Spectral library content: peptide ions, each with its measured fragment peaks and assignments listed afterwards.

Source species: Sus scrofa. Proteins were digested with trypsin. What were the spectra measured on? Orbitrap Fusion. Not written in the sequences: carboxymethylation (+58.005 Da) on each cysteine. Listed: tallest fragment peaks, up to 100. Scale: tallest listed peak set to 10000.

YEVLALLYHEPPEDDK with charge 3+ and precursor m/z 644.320
157.098=687
157.134=1100 [internal LA-CO]
168.078=536
173.128=620
175.119=1243
185.129=839 [internal LA]
185.165=1488
187.145=2139
197.130=647
199.181=833
201.125=665
202.087=903
215.140=925
226.117=595
228.135=616
242.150=1006
261.161=533
262.142=2603 [y2]
265.120=10000 [a2]
284.198=1164 [internal VLA]
293.115=9961 [b2]
298.211=1071
306.804=587
322.860=569
369.290=748
377.167=1094 [y3]
392.184=2556 [b3]
399.723=579
472.288=1030
483.520=1008
483.715=858 [y8++]
484.214=1541
560.321=2375
565.246=926 [y9++]
603.262=943 [y5]
610.940=738
621.794=905 [y10++]
622.306=906
629.280=1256
631.362=2000
638.656=1022 [precursor-NH3+++]
678.340=945 [y11++]
678.835=2383
682.303=801 [y6-H2O]
684.369=872
693.333=1027
700.322=9263 [y6]
709.351=723
713.855=2781 [y12++]
714.355=3245 [y12++ M+1]
718.389=1533
727.380=1255
736.641=787
750.090=1066
757.869=1793
770.394=4978 [y13++]
795.387=906
811.343=1281 [y7-H2O]
815.371=979
815.875=1071
817.426=1445
819.929=5952 [y14++]
821.401=981
825.429=816
829.378=1716
835.430=1560
836.412=908
840.465=1289
851.398=1187
853.932=780
859.409=1121
875.935=1078 [y15-NH3++]
884.448=1713 [y15++]
884.948=2170 [y15++ M+1]
888.929=1197
909.443=1632
922.474=1030
939.537=1927
963.496=775
966.427=2959 [y8]
1066.614=945
1129.489=2830 [y9]
1242.568=1234 [y10]
1243.573=1686 [y10 M+1]
1356.672=867
Certainty: 0.99

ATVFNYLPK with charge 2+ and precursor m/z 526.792
110.060=417
120.081=1219 [Imm-F]
126.003=109
127.086=701
129.102=928 [y1-H2O]
130.086=283 [y1-NH3]
136.075=301 [Imm-Y]
145.084=209
145.097=3232 [a2]
147.113=772 [y1]
155.081=883 [b2-H2O]
155.117=153
159.113=158
173.092=2742 [b2]
173.128=1888 [internal TV-CO]
173.460=310
173.497=1454
175.119=181
183.113=372 [internal TV-H2O]
185.165=125
199.180=256
201.123=894 [internal TV]
209.128=439
219.149=1484 [internal VF-CO]
226.155=1266 [y2-H2O]
244.165=7329 [y2]
247.144=576 [internal VF]
250.119=226 [internal NY-CO]
253.227=107
254.150=3159 [b3-H2O]
262.119=797 [internal FN]
278.114=334 [internal NY]
357.250=1046 [y3]
361.187=572 [internal VFN]
367.236=128
391.204=429
391.718=134
425.183=2328 [internal FNY]
440.749=374 [y7++]
442.194=197
447.666=112
472.325=239
475.425=128
490.266=268
493.246=254
496.260=624
499.247=128
504.187=179
509.773=145
510.273=307
515.260=172 [b5-H2O]
516.248=196 [b5-NH3]
517.785=596 [precursor-H2O++]
520.315=787 [y4]
521.237=224
524.251=919 [internal VFNY]
538.267=974 [internal FNYL]
555.276=146
570.290=189
592.317=217
609.337=360
617.331=236 [y5-NH3]
620.308=348
634.357=3621 [y5]
637.335=699
638.830=236
639.333=253
645.326=165
661.293=153
683.377=211
688.867=252
696.341=260 [b6]
702.440=137
732.388=205
732.873=142
764.407=316
774.376=174
781.424=10000 [y6]
782.593=170
792.402=284
817.450=168
863.454=165
880.492=4790 [y7]
880.687=225
981.536=235 [y8]
991.523=166
Certainty: 0.99

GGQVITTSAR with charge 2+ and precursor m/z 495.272
101.071=2642 [Imm-Q]
102.055=106
110.071=157
115.050=1017 [b2]
129.066=440
129.102=583
130.086=178
132.077=549
136.076=524
143.118=207
147.113=244
155.082=115
158.092=103 [y1-NH3]
159.076=147 [internal SA]
169.097=127
171.113=134
173.496=465
175.119=675 [y1]
182.128=117
183.113=257
185.165=207 [internal VI-CO]
186.087=288 [internal GQ]
187.108=296
195.077=155
200.140=176 [internal QV-CO]
204.135=113
212.103=145
213.159=121 [internal VI]
215.102=242
215.114=194 [a3]
228.134=154 [internal QV]
236.103=204
243.109=3882 [b3]
246.156=192 [y2]
249.160=537
277.154=147
294.659=297
295.141=154
297.156=729
304.161=118
311.171=181
314.182=1109 [a4]
317.218=103
325.151=277 [b4-NH3]
333.189=580 [y3]
342.178=2314 [b4]
349.187=179
356.193=280
401.207=107
408.222=143
410.241=732
417.210=127 [y4-NH3]
423.156=106
425.235=107
427.267=478 [a5]
429.246=937 [y8-H2O++]
434.236=1675 [y4]
438.204=794
442.752=1826
443.195=148
455.264=482 [b5]
460.238=250
460.572=106
468.255=146
477.247=389
477.703=150
478.197=782
486.267=191 [precursor-H2O++]
491.256=250
504.241=109
509.252=103
515.250=131
517.273=163 [y5-H2O]
518.261=136 [y5-NH3]
535.284=7988 [y5]
537.198=499
560.261=107
588.311=873
618.327=106
630.357=265 [y6-H2O]
631.348=164 [y6-NH3]
648.368=10000 [y6]
650.286=274
675.344=681
711.379=249
712.381=475
720.320=119
721.320=284
729.419=123
747.436=4172 [y7]
748.311=111
774.409=315
778.338=425
819.383=184
858.462=122 [y8-NH3]
875.446=257
889.433=147
Certainty: 0.99

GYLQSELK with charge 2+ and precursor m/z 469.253
101.071=131 [Imm-Q]
120.081=111
129.102=692 [y1-H2O]
130.086=457 [y1-NH3]
131.118=280
136.076=3418 [Imm-Y]
147.113=916 [y1]
173.459=135
173.494=1163
173.507=129
193.097=10000 [a2]
216.098=180 [internal QS]
217.082=226 [internal SE]
221.092=1761 [b2]
225.124=245
242.150=934 [internal LQ]
242.186=166 [y2-H2O]
249.160=427
260.197=1562 [y2]
289.155=168
327.130=209 [internal QSE-H2O]
328.117=109
329.183=146 [internal LQS]
330.167=255 [internal SEL]
334.177=363 [b3]
345.141=377 [internal QSE]
350.699=240 [y6-NH3++]
359.212=522 [y6++]
371.229=332 [y3-H2O]
389.240=340 [y3]
423.189=116
430.229=107
440.215=391
441.205=120
451.735=155
458.226=586 [internal LQSE]
476.272=2993 [y4]
543.313=165
553.300=101
568.311=116
569.297=134
571.306=137
586.321=991 [y5-H2O]
587.306=2084 [y5-NH3]
604.331=2949 [y5]
618.288=119
682.377=366
699.403=180 [y6-H2O]
717.414=4839 [y6]
Certainty: 0.99